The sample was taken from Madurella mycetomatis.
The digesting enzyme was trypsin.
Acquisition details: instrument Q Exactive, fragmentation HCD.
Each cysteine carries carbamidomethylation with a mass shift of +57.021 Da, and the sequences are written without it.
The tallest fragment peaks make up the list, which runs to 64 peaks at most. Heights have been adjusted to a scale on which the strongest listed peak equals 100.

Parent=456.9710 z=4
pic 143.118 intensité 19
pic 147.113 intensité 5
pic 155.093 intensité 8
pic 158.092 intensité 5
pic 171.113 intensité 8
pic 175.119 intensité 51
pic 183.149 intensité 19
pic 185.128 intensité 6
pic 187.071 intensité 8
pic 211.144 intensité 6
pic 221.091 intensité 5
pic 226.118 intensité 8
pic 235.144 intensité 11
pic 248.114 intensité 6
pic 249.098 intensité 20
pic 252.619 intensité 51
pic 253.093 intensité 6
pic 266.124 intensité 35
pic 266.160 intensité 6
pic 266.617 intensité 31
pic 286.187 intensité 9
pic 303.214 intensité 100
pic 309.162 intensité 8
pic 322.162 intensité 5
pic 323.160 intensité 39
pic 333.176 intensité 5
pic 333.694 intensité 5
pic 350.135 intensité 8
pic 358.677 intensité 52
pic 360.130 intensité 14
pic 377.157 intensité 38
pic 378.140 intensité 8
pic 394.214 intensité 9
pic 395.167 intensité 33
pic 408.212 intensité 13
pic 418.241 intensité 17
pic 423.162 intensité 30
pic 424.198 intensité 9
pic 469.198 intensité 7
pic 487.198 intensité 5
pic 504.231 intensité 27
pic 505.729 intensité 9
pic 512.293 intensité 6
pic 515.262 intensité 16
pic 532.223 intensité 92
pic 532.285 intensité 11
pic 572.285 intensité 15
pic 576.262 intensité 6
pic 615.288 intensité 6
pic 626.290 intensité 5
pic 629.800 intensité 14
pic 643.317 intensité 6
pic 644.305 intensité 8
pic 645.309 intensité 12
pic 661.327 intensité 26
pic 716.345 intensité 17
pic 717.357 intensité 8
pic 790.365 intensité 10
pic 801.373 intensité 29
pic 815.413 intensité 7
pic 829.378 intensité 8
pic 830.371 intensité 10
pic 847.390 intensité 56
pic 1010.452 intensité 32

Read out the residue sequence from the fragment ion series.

The precursor at m/z 456.9710 with charge 4+ has a neutral mass of 1823.855 Da.

y ladder, starting at 19.018 for water plus a proton, read from the C-terminus:
y1 175.119: +156.101 = R
y2 303.214: +128.095 = K
y3 418.241: +115.027 = D
y4 532.285: +114.044 = N
y5 661.327: +129.042 = E
y6 790.365: +129.038 = E
y7 847.390: +57.025 = G
y8 1010.452: +163.062 = Y
Last y -> MH+ (whole peptide): 814.41 = residues left unassigned

Reading the b ions from the N-terminus, with a proton (1.007) as the start:
b2 266.124: +265.117 = a gap consistent with H + Q
b3 395.167: +129.043 = E
b4 532.223: +137.056 = H
b5 645.309: +113.086 = L/I
b6 716.345: +71.036 = A
b7 815.413: +99.068 = V

Combined: [265.117]EHLAVYGEENDKR. These steps give only the mass of each gap. Leu and Ile weigh the same, so both are written L.

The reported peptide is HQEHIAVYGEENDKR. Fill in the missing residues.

The gap of 265.117 is HQ, calculated 265.117.
Its calculated mass is 1823.855 Da, and the precursor gives 1823.855.

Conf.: almost certain
Explained peaks:
143.118 → int AV-CO
158.092 → y1-NH3
171.113 → int AV
175.119 → y1
185.128 → int IA
187.071 → int GE
221.091 → int YG
248.114 → b2-H2O
249.098 → b2-NH3
266.124 → b2
266.617 → b4++
286.187 → y2-NH3
303.214 → y2
322.162 → y5-H2O++
323.160 → b5++
350.135 → int YGE
358.677 → b6++
377.157 → b3-H2O
378.140 → b3-NH3
395.167 → b3
408.212 → b7++
418.241 → y3
424.198 → y7++
504.231 → a4
505.729 → y8++
515.262 → y4-NH3
532.223 → b4
532.285 → y4
643.317 → y5-H2O
644.305 → y5-NH3
645.309 → b5
661.327 → y5
716.345 → b6
790.365 → y6
815.413 → b7
829.378 → y7-H2O
830.371 → y7-NH3
847.390 → y7
1010.452 → y8